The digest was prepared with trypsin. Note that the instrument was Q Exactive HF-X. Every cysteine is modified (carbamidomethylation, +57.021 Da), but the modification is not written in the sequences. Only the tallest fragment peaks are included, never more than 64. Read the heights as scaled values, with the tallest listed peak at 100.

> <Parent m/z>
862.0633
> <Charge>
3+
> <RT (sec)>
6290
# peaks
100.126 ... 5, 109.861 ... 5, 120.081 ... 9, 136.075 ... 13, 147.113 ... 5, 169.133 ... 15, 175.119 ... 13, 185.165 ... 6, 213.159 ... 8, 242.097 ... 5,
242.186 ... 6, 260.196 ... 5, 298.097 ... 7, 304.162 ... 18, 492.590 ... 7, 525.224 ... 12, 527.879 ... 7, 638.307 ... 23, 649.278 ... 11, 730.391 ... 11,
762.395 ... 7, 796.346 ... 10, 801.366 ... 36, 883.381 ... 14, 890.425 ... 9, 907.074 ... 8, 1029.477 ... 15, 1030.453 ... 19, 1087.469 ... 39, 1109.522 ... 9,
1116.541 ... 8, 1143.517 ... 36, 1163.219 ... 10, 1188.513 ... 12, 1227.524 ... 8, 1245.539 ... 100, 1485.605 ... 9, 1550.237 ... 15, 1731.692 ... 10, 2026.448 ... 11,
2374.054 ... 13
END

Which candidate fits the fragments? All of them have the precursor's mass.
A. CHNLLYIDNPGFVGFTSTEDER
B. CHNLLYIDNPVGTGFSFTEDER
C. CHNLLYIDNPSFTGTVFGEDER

Candidate B: CHNLLYIDNPVGTGFSFTEDER. Matches among the b and y ions: 9 for A, 15 for B and 8 for C.

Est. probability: 99%
Peak identities: 175.119 is y1, 304.162 is y2, 649.278 is y5, 796.346 is y6, 883.381 is y7, 1030.453 is y8, 1087.469 is y9, 1188.513 is y10, 1245.539 is y11, 298.097 is b2, 525.224 is b4, 638.307 is b5, 801.366 is b6, 1029.477 is b8, 1143.517 is b9, 1227.524 is y11-H2O, 120.081 is immonium F, 136.075 is immonium Y